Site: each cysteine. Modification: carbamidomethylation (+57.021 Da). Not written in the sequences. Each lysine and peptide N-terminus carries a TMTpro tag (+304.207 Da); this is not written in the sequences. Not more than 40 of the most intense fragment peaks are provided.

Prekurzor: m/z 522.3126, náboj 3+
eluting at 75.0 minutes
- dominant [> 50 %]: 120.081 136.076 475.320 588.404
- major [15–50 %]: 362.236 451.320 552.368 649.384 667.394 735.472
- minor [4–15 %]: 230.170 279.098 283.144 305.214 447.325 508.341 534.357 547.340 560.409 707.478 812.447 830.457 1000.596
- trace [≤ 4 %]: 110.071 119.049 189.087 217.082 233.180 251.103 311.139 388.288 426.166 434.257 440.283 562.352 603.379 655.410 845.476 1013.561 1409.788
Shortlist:
- GLIFYDTK: 99%
Modified residues: only the fixed ones | Elemental formula: C62[13C]14H119N11[15N]4O19 | Calculated monoisotopic mass: 1563.9158 Da | Cleavages seen: 7 of 7
Annotation: 120.081 -> immonium F, 136.076 -> immonium Y, 189.087 -> int. DT-CO, 217.082 -> int. DT, 251.103 -> int. YD-CO, 279.098 -> int. YD, 283.144 -> int. FY-CO, 305.214 -> tag ion, 311.139 -> int. FY, 362.236 -> b1, 426.166 -> int. FYD, 447.325 -> a2, 451.320 -> y1, 475.320 -> b2, 534.357 -> y2-H2O, 552.368 -> y2, 560.409 -> a3, 588.404 -> b3, 649.384 -> y3-H2O, 667.394 -> y3, 707.478 -> a4, 735.472 -> b4, 812.447 -> y4-H2O, 830.457 -> y4, 1013.561 -> b6

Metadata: The material is from Rattus norvegicus. Sample conditions: material: hippocampus; time: young adult (8 weeks old at start); tmt mix: ethanol gavage and water gavage rats; fraction: 14. Enzyme used for proteolysis: trypsin. Instrument used: Q Exactive HF.